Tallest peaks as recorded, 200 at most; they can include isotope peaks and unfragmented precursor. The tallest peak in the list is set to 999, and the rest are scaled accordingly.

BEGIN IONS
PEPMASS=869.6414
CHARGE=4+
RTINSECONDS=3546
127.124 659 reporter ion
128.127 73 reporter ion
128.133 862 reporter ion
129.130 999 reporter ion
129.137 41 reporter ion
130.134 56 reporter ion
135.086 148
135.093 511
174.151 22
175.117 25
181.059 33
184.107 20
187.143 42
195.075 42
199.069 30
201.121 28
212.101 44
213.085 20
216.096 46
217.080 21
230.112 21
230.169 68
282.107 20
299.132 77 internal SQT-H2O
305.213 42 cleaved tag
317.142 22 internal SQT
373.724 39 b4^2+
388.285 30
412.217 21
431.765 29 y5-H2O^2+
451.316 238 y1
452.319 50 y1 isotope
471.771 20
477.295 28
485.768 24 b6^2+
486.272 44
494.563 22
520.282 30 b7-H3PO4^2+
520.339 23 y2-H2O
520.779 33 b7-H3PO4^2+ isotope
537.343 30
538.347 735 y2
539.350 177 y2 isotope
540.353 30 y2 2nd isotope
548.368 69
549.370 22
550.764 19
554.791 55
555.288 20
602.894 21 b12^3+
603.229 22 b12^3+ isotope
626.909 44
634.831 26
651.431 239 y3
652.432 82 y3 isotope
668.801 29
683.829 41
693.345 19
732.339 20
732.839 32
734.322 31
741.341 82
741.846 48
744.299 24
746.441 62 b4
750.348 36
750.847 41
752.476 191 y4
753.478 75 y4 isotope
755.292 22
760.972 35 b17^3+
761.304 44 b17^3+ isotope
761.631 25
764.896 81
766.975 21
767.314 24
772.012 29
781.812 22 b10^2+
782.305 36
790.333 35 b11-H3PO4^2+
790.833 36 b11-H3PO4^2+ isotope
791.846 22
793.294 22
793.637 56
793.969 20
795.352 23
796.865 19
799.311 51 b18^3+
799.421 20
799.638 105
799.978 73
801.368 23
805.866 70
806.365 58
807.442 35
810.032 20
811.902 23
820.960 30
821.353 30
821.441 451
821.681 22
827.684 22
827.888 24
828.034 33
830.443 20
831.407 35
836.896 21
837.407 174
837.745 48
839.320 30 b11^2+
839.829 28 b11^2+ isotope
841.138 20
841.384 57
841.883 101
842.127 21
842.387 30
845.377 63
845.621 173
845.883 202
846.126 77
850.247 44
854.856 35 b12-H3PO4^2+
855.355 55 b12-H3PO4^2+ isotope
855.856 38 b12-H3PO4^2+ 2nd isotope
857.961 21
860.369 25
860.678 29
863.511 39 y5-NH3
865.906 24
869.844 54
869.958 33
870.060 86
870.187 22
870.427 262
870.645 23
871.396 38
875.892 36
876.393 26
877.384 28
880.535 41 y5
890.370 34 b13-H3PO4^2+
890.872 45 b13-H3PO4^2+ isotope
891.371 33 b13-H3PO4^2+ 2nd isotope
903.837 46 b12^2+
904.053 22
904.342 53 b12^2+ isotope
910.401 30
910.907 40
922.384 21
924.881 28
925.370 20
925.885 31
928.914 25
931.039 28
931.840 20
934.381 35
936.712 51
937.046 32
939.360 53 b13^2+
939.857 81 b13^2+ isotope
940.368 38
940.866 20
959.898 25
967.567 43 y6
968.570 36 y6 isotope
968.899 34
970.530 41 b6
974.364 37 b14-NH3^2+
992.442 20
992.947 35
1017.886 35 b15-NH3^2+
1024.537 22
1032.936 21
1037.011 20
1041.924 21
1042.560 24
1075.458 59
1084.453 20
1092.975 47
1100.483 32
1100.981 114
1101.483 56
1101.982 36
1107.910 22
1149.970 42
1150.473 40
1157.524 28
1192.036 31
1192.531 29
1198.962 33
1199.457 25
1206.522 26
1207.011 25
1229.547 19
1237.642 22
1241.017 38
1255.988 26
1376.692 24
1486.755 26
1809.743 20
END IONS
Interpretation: (tmtpro)-GLRDSHS(ph)S(ph)EEDEASSQTDLSQTISK(tmtpro), probability 98%
PTMs: a TMTpro tag on the N-terminus, phosphorylation on S7, phosphorylation on S8 and a TMTpro tag on K25 | Chemical formula: C123[13C]14H227N35[15N]4O61P2 | Matched intensity: 47% | Taxon: Homo sapiens | Measured neutral mass: 3474.536 Da

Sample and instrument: The study's record names Homo sapiens and Bos taurus. The study develops a post-labelling treatment to reverse over-labelling of serine, threonine and tyrosine residues by NHS-ester isobaric (TMT) reagents, aiming to improve identification and quantitation. A BSA/casein digest was treated with methanol, ammonium hydroxide, hydroxylamine or methylamine, and TMTpro-labelled Expi293 human cell peptides were quenched with Tris, hydroxylamine or methylamine, then pooled and phospho-enriched to test compatibility with phosphopeptides. Conditions of this sample: strain: Expi293; material: cell line tryptic peptides; treatment: pooled quench conditions; extract: phosphopeptide enriched (Zr IMAC); pooled channels: Tris, hydroxylamine, methylamine quench. Digestion: trypsin. The instrument was Orbitrap Ascend, and the fragmentation method was HCD.